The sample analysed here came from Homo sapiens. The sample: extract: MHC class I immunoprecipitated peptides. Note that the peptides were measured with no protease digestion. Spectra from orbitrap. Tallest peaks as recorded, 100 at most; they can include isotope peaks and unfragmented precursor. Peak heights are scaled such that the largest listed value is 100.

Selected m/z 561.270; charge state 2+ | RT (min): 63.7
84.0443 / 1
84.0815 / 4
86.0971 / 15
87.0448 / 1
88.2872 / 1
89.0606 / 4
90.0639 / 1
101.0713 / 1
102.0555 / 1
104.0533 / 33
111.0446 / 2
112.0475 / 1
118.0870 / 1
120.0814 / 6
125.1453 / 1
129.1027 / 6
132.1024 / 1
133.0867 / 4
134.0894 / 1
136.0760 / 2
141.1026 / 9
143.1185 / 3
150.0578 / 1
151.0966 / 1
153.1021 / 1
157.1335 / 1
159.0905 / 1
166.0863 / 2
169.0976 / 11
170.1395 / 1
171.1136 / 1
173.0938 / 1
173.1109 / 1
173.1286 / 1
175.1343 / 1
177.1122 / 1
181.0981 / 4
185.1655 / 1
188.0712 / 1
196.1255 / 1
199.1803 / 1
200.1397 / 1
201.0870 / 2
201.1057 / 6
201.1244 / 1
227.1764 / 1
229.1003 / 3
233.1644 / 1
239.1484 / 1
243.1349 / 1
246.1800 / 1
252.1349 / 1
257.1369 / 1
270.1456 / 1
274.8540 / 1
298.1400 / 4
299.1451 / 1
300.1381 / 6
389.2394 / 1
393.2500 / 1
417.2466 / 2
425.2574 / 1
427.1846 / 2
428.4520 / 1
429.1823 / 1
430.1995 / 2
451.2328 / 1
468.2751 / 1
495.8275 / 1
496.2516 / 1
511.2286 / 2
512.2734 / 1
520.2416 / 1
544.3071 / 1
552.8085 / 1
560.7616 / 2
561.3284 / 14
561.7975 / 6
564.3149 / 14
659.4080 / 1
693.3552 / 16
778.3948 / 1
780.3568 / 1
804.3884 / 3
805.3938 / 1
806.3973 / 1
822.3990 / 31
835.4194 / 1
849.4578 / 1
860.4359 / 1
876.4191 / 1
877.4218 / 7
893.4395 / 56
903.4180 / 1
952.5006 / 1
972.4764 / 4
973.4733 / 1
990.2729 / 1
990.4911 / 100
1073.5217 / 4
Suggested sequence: MPAEEFREL (prob. 0.99)
PTMs: none
Monoisotopic mass: 1120.5223 Da
Protein match: N-lysine methyltransferase SETD6 (SETD6, Q8TBK2)
Position in protein: 376-384
Observed mass: 1120.525 Da
Peak assignments: 990.49 y8, 893.44 y7, 104.05 immonium M, 822.40 y6, 693.36 y5, 86.10 immonium L/I, 564.31 y4, 169.10 int PA, 141.10 int PA-28, 120.08 immonium F, 201.11 a2, 300.14 b3, 298.14 int PAE, 972.48 y8-18, 229.10 b2, 804.39 y6-18, 417.25 y3, 201.09 int AE, 427.18 int PAEE, 84.04 immonium E-18, 102.06 immonium E, 132.10 y1, 973.47 y8-18+i, 876.42 y7-17, 243.13 y2-18, 429.18 b4, 173.09 int AE-28, 299.15 int PAE+i, 805.39 y6-18+i